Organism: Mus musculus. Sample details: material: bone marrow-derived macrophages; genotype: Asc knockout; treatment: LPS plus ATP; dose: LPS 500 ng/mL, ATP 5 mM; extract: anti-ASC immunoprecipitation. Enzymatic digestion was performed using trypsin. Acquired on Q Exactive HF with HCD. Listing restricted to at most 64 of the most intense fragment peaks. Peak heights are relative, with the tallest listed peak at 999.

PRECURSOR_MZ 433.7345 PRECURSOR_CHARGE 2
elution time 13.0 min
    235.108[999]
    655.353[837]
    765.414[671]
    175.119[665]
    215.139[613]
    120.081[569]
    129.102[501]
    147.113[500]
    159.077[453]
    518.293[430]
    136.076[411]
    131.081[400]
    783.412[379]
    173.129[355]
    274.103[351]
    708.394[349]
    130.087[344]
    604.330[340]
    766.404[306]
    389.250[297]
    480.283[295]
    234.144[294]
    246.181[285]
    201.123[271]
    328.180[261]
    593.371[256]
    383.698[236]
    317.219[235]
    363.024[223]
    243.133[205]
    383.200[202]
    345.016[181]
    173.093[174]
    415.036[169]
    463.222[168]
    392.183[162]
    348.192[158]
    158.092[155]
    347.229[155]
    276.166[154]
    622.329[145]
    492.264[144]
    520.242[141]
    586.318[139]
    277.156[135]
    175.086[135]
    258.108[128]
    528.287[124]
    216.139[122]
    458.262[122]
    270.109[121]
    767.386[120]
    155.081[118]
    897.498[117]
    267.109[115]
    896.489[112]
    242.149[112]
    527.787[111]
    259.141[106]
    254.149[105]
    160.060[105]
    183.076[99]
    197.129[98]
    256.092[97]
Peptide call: TGDLYAVK [confident]
Modified residues: none; Elemental formula: C39H63N9O13; Mass error: -0.1 ppm; Share of listed intensity explained: 33%; Cleavages seen: 7 of 7; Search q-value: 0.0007; Organism: Mus musculus; Precursor neutral mass: 865.454 Da; Residues the ladder does not order: none
Peak assignments: 765.41 is y7 | 129.10 is y1-H2O | 147.11 is y1 | 159.08 is b2 | 136.08 is Y immonium | 131.08 is a2 | 274.10 is b3 | 708.39 is y6 | 130.09 is y1-NH3 | 480.28 is y4 | 246.18 is y2 | 593.37 is y5 | 317.22 is y3 | 463.22 is DLYA internal | 392.18 is DLY internal | 348.19 is LYA internal | 256.09 is b3-H2O